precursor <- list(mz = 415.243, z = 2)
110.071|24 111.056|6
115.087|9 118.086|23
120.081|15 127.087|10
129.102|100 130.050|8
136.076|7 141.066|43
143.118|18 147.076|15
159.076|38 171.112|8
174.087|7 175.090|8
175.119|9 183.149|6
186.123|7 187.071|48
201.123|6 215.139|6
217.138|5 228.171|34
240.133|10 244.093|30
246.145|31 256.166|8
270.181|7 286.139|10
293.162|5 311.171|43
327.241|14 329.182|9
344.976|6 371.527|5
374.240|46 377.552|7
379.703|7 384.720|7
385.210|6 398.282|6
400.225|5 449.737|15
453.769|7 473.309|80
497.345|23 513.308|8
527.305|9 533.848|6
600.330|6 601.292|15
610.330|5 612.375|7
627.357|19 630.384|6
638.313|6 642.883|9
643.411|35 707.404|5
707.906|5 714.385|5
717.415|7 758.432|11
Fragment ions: 147.076 y1 +Q; 246.145 y2 +V; 374.240 y3 +K; 473.309 y4 +V; 643.411 y6 +GL; 187.071 b2 +AD; 244.093 b3 +G; 130.050 y1-17; 159.076 a2; 270.181 GLV internal; 286.139 DGL internal; 327.241 VKV internal; 385.210 DGLV internal
Likeliest peptide: ADGLVKVQ
Conf.: almost certain
PTMs: none | Calculated mass: 828.4705 Da | Matched intensity: 36% | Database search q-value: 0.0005 | Taxon: Homo sapiens | Neutral mass: 828.471 Da | Stretches of unproven order: A1-D2

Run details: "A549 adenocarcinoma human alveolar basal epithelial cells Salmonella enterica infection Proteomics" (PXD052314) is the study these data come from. Species listed for the study: Escherichia coli and Homo sapiens. The samples were not digested with a protease. Instrument: Orbitrap Exploris 480 (fragmentation by HCD).